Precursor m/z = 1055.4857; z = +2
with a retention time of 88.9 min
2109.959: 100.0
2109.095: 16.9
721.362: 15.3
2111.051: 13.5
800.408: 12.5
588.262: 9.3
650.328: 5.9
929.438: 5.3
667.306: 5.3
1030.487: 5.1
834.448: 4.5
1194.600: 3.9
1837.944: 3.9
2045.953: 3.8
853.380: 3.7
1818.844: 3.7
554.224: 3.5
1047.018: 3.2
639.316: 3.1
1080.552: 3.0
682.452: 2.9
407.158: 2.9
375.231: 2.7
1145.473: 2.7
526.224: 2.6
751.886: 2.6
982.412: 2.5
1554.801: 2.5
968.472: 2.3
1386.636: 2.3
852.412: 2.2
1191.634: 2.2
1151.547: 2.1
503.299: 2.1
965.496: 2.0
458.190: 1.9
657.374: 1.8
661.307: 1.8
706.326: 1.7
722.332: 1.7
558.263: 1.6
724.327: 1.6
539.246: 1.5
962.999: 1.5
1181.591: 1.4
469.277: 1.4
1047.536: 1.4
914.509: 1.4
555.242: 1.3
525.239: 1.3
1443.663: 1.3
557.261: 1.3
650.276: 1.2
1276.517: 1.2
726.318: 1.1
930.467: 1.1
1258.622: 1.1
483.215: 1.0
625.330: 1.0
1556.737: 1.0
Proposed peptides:
1. YQDFLGEEYMIAM(ox)QSLR [0.99]
Modifications: oxidation on M13
Elemental formula: C93H140N22O30S2
Theoretical neutral mass: 2108.9547 Da
Precursor error: +1.0 ppm
Share of listed intensity explained: 59%
Bonds covered: 13 of 16
Observed mass: 2108.957 Da
Assignments:
mz,ion
375.231,y3
407.158,b3
503.299,y4
554.224,b4
639.316,a5
650.276,b5-NH3
650.328,y5
667.306,b5
706.326,b6-H2O
721.362,y6
722.332,y12(2+)
724.327,b6
834.448,y7
852.412,y14(2+)
853.380,b7
965.496,y8
982.412,b8
1145.473,b9
1276.517,b10
1386.636,y11
1443.663,y12
1556.737,y13
1818.844,y15
2109.959,p

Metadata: Cleavage enzyme: trypsin. Spectra were acquired on timsTOF Pro.